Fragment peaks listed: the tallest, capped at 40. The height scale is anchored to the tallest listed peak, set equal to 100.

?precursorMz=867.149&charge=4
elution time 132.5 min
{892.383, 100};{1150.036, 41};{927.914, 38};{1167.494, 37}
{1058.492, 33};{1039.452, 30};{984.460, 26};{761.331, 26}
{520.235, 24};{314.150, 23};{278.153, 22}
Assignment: FRC[+57.0215]PEAMFQPSFLGMESAGIHETSYNSIMK
ID confidence: 60%
Also possible: anything else [40%]
Observed mass: 3464.567 Da
Interpreted peaks: 278.15 y2, 520.24 b8 2+, 761.33 b6, 892.38 b7, 927.91 y17 2+, 984.46 y18 2+, 1039.45 b8, 1150.04 y21 2+, 1167.49 b9

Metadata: Source organism: Caenorhabditis elegans. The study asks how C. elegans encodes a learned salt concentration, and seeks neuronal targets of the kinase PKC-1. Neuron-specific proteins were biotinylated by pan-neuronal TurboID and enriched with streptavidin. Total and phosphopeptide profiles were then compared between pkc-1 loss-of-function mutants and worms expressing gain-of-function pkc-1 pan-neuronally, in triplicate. The sample: material: whole animals, neuronal proteins labelled by TurboID; genotype: pan-neuronal pkc-1(A160E) gain of function; pan-neuronal TurboID; time: young adult; extract: streptavidin-enriched proteins, total peptides. Enzyme used for proteolysis: trypsin. Precursors were fragmented using HCD; instrument: Q Exactive HF.